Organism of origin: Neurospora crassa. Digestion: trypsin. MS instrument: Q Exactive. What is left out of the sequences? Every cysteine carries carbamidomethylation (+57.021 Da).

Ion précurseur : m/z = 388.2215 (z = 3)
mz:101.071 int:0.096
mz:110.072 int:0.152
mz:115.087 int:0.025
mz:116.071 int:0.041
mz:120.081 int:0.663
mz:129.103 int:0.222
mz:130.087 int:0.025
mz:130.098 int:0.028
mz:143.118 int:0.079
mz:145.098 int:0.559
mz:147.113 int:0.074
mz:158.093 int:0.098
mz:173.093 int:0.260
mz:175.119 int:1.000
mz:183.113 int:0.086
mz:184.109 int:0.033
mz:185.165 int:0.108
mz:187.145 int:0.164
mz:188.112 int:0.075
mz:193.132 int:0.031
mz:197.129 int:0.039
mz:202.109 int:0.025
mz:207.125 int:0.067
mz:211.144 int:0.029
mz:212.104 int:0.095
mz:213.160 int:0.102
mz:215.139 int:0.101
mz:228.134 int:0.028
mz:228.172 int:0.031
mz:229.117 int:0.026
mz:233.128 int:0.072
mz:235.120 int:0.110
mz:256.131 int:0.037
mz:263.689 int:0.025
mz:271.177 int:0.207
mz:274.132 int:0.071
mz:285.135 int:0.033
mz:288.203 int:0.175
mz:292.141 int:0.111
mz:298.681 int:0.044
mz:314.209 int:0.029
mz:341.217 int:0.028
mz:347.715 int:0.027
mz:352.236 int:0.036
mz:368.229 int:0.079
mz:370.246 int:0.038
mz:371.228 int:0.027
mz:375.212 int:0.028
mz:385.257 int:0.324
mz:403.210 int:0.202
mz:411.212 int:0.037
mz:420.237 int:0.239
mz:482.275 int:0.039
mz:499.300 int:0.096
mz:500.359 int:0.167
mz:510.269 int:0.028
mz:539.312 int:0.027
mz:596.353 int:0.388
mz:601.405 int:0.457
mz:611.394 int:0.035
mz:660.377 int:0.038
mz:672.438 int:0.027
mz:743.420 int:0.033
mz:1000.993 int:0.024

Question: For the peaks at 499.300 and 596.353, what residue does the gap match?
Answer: It works out to 97.053, which fits proline (P) (residue mass 97.053).

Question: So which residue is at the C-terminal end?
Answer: R, arginine.

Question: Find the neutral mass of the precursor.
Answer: 1161.643 Da, i.e. (m/z − 1.00728) × 3.

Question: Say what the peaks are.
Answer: 175.119 (y1+ +R); 288.203 (y2+ +L); 385.257 (y3+ +P); 193.132 (y3++); 499.300 (y4+ +N); 596.353 (y5+ +P); 298.681 (y5++); 743.420 (y6+ +F); 420.237 (b4+); 158.093 (y1-NH3+); 271.177 (y2-NH3+); 368.229 (y3-NH3+); 482.275 (y4-NH3+); 403.210 (b4-NH3+); 202.109 (b4-NH3++); 184.109 (int. PN-CO); 207.125 (int. PH-CO); 211.144 (int. PL); 212.104 (int. PN); 235.120 (int. PH); 285.135 (int. HF); 292.141 (int. GPH); 110.072 (H immonium); 120.081 (F immonium)

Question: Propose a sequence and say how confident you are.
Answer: KGPHFPNPLR
Certainty: 99%

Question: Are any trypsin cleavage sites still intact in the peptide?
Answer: 1 altogether: after K1.

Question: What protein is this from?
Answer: Uroporphyrinogen decarboxylase (NCU02771, Q7SE23), residues 129 to 138.

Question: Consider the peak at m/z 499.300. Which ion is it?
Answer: m/z 499.300 is y4+: the last 4 residues (NPLR), charge 1+.

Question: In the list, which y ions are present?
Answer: y1, y2, y3, y4, y5 and y6.